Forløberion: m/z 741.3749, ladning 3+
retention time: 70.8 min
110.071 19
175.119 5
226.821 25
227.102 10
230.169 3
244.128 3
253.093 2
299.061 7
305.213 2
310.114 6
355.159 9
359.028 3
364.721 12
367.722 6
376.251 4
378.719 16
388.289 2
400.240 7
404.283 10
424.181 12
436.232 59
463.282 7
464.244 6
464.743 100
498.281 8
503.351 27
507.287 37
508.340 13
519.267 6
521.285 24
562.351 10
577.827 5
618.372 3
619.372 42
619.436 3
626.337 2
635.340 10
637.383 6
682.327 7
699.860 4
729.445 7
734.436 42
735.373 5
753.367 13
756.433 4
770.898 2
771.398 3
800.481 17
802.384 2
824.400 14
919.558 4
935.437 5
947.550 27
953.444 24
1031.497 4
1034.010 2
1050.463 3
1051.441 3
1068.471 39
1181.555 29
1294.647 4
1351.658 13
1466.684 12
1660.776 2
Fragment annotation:
mz,ion
175.12,y1
519.27,y4
682.33,y5
753.37,y6
824.40,y7
953.44,y8
1068.47,y9
1181.56,y10
1294.65,y11
1351.66,y12
1466.68,y13
802.38,y14(2+)
1660.78,y15
376.25,b1
463.28,b2
562.35,b3
619.37,b4
756.43,b5
378.72,b5(2+)
436.23,b6(2+)
464.74,b7(2+)
521.29,b8(2+)
577.83,b9(2+)
635.34,b10(2+)
699.86,b11(2+)
735.37,b12(2+)
770.90,b13(2+)
935.44,y8-H2O
1050.46,y9-H2O
1051.44,y9-NH3
626.34,b10-H2O(2+)
244.13,internal-SVG
253.09,internal-HD
310.11,internal-GHD
110.07,Imm-H
305.21,tag ion
771.40,b13(2+)+i
First choice: [TMTpro]-ASVGHDGLIDEAAYSWAR
Confidence: 0.99
Formula: C92[13C]7H149N25[15N]2O31 | Theoretical neutral mass: 2221.1088 Da | Precursor error: -2.7 ppm | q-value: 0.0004 | Taxon: Bdellovibrio bacteriovorus | Measured neutral mass: 2221.103 Da | Residues whose order the peaks leave open: S15-A17
Probable co-eluting peptide: [TMTpro]-VVPEAFPEQSVPEGK[TMTpro], 3+, precursor 741.08. Ions: b2 503.35, y2 508.34, y3 637.38, b4 729.45, y4 734.44, b5 800.48, b6 947.55

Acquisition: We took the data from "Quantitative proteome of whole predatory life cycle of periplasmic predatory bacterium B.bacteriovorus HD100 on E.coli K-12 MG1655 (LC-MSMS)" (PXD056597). Organism of origin: Bdellovibrio bacteriovorus HD100. Sample conditions: strain: HD100 and K-12 MG1655; material: cell pellet; genotype: wild type; medium: Ca/HEPES buffer. Protease used: trypsin. The peptides were measured on Orbitrap Fusion Lumos.